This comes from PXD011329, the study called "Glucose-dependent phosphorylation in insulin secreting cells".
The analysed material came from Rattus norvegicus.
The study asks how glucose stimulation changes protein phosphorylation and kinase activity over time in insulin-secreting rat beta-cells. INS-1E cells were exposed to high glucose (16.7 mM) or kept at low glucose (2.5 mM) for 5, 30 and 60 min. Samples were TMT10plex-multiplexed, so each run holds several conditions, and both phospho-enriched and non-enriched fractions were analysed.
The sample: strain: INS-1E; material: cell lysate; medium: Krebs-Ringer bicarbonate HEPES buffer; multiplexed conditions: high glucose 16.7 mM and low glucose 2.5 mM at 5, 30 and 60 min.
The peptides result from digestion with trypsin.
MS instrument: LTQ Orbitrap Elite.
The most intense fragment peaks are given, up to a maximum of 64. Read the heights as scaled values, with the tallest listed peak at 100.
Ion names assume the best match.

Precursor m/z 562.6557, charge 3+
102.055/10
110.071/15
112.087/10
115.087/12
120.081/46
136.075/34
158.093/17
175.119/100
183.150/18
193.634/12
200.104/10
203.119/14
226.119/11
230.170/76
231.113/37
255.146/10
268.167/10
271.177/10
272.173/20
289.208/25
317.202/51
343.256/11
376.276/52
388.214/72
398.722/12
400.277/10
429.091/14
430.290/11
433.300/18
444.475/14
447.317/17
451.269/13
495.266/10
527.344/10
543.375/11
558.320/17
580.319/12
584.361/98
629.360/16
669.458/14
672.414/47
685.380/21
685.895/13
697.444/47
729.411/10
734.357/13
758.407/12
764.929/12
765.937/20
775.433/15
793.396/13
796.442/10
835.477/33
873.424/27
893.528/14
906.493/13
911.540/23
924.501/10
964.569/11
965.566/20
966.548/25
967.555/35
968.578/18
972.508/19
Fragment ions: 175.12 y1; 272.17 y2; 775.43 y6; 388.21 y6++; 495.27 y8++; 580.32 y10++; 685.38 y12++; 317.20 b1; 527.34 b3; 584.36 b4; 697.44 b5; 911.54 b7; 158.09 y1-NH3; 255.15 y2-NH3; 558.32 y4-NH3; 629.36 y5-NH3; 873.42 y7-NH3; 893.53 b7-H2O; 289.21 a1; 268.17 PLG internal; 102.06 imm(E); 112.09 imm(R-NH3); 120.08 imm(F); 230.17 whole tag
Ranking:
1. (tmt)-SPLGLVDEAFRPR [near certain, 99%]
Monoisotopic mass: 1684.9463 Da; Cleavages seen: 7 of 12; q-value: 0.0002; Source protein: Synaptopodin-2 (Synpo2, D4A702); Order taken from the database: P2-L3, V6-D7, E8-R11